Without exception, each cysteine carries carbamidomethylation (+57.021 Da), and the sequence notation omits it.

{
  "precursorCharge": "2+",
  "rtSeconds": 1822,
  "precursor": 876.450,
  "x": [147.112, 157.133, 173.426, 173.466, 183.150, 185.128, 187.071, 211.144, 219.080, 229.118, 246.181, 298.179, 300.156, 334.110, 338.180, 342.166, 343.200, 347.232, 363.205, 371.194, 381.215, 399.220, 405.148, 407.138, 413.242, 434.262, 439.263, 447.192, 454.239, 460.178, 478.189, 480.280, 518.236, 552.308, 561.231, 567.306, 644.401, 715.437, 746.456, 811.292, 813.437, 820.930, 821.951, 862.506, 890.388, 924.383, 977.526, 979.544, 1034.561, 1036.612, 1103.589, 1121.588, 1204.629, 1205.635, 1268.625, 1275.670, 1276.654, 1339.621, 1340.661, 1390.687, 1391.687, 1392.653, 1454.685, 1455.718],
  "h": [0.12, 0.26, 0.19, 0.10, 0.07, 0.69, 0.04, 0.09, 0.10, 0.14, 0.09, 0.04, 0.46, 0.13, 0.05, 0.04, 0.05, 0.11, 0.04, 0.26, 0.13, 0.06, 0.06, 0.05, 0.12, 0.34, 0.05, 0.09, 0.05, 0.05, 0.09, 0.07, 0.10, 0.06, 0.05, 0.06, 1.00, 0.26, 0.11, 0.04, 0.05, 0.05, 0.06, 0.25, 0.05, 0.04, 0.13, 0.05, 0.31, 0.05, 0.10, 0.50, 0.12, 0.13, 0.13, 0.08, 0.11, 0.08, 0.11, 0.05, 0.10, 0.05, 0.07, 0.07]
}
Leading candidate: IALDAM(+15.99)SGDFAPISTVK - 99%
Modified residues: oxidation on M6
Share of listed intensity explained: 72%
Cleavages seen: 14 of 16
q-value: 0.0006
Protein: Phosphate acyltransferase (plsX, Q8RGX8)
Location: 3-19
Observed mass: 1750.885 Da
Order not fixed by the main ion series: I1-A2, P12-I13
Ion assignments:
| m/z | ion |
|---|---|
| 147.112 | y1 |
| 246.181 | y2 |
| 347.232 | y3 |
| 434.262 | y4 |
| 644.401 | y6 |
| 715.437 | y7 |
| 862.506 | y8 |
| 977.526 | y9 |
| 1034.561 | y10 |
| 1121.588 | y11 |
| 1268.625 | y12 |
| 1454.685 | y14 |
| 185.128 | b2 |
| 413.242 | b4 |
| 890.388 | b9 |
| 1103.589 | y11-H2O |
| 1204.629 | y12-CH4SO |
| 1390.687 | y14-CH4SO |
| 157.133 | a2 |
| 183.150 | int(PI-CO) |
| 187.071 | int(DA) |
| 211.144 | int(PI) |
| 219.080 | int(AM(+15.99)) |
| 229.118 | int(LD) |
| 298.179 | int(PIS) |
| 300.156 | int(ALD) |
| 334.110 | int(DAM(+15.99)) |
| 371.194 | int(ALDA) |
| 447.192 | int(LDAM(+15.99)) |
| 1205.635 | y12-CH4SO isotope |

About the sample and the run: In terms of species, the sample is from Fusobacterium nucleatum subsp. nucleatum ATCC 23726. Recorded for this sample: strain: ATCC 23726. Digest: trypsin. These are HCD spectra acquired on Orbitrap Fusion.